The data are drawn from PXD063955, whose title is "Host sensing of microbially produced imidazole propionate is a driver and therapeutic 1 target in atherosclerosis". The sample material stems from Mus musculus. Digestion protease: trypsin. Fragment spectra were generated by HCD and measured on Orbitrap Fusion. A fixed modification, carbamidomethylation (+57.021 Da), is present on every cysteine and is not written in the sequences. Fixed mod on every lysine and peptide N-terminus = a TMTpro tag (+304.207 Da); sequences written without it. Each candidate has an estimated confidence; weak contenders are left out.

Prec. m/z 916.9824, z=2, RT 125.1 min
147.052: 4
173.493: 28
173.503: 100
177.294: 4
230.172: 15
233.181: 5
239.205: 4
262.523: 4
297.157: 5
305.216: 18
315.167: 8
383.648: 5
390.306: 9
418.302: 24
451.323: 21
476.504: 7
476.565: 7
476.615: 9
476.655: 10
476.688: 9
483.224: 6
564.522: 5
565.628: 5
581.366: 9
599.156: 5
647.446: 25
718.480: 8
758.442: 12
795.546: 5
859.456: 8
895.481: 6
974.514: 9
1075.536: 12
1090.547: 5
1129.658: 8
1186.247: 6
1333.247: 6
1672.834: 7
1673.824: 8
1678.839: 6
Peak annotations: cleaved tag at 305.22, a1 at 390.31, b1 at 418.30, y1 at 451.32, b2 at 581.37, y4 at 758.44, b4 at 859.46, y6 at 974.51, b6 at 1075.54
Candidates:
- LYYDTDYGSK	99%
Mods: only the fixed ones
Chemical formula: C72[13C]14H127N13[15N]4O26
Precursor mass error: +0.7 ppm
Bonds covered: 5 of 9
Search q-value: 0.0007
From protein: Something about silencing protein 10 (Utp3, Q9JI13)
Position in protein: 131-140
Neutral mass: 1831.950 Da